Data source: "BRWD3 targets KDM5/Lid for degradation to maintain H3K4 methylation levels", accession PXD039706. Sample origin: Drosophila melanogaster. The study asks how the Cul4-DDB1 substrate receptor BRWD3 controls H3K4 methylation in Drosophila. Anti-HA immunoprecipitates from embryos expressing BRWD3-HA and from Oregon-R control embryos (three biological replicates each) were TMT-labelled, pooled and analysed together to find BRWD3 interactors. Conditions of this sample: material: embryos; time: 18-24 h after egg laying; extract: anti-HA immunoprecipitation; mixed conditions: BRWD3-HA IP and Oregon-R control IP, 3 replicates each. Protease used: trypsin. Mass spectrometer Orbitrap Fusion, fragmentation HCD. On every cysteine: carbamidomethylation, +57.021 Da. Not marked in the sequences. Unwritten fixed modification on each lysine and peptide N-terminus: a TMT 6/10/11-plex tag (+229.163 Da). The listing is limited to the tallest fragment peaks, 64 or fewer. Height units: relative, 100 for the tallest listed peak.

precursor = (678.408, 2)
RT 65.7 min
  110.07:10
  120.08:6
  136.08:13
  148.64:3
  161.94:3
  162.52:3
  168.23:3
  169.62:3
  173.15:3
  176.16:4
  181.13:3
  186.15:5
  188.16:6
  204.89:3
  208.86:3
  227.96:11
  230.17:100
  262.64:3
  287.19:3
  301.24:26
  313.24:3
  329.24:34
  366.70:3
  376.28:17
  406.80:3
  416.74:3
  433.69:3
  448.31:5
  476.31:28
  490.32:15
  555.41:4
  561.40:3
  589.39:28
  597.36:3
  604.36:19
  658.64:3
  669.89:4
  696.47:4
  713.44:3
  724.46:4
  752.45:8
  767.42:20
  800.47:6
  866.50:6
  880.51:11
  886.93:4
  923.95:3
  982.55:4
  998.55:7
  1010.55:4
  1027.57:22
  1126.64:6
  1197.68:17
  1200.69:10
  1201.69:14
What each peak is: tag ion (230.17) | b1 (329.24) | b3 (589.39) | b2 (476.31) | a1 (301.24) | y6 (1027.57) | y4 (767.42) | y3 (604.36) | y1 (376.28) | y2 (490.32) | Y immonium (136.08) | y5 (880.51) | b4 (752.45) | b5 (866.50) | F immonium (120.08) | a2 (448.31) | precursor-17^2 (669.89) | y6-17 (1010.55) | a4 (724.46) | a3 (561.40)
Interpretation: VFLYNNK
Confidence: 99%
Modifications: only the fixed ones
Calculated monoisotopic mass: 1354.8015 Da
Intensity explained: 68%
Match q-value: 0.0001
Protein's organism: Drosophila melanogaster
Residues the ladder does not order: none